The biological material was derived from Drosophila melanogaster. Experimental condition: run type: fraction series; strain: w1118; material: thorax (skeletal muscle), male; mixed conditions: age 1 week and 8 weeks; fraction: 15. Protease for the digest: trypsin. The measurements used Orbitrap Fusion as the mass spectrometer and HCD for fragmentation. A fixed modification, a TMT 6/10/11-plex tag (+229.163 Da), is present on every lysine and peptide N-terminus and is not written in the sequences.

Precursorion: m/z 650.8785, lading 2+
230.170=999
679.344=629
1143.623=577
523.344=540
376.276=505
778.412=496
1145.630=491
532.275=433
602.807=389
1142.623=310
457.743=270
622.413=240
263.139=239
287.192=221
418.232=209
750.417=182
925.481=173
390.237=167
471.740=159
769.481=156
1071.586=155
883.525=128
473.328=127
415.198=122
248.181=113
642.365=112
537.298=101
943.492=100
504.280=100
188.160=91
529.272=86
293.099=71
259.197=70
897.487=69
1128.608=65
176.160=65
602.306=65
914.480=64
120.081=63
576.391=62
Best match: GMNFVFK, probability 99%
PTMs: only the fixed ones | Formula: C56[13C]8H99N11[15N]2O13S | Theoretical neutral mass: 1299.7415 Da | Mass error: +0.7 ppm | Bond coverage: 6 of 6 | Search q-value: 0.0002 | Species: Drosophila melanogaster | Neutral mass: 1299.742 Da | Order not shown by the fragments: none
Marked peaks: 120.081 imm. F | 230.170 cleaved tag | 259.197 a1 | 287.192 b1 | 376.276 y1 | 390.237 a2 | 418.232 b2 | 504.280 a3 | 523.344 y2 | 532.275 b3 | 622.413 y3 | 642.365 precursor-17(2+) | 679.344 b4 | 750.417 a5 | 769.481 y4 | 778.412 b5 | 883.525 y5 | 897.487 a6 | 925.481 b6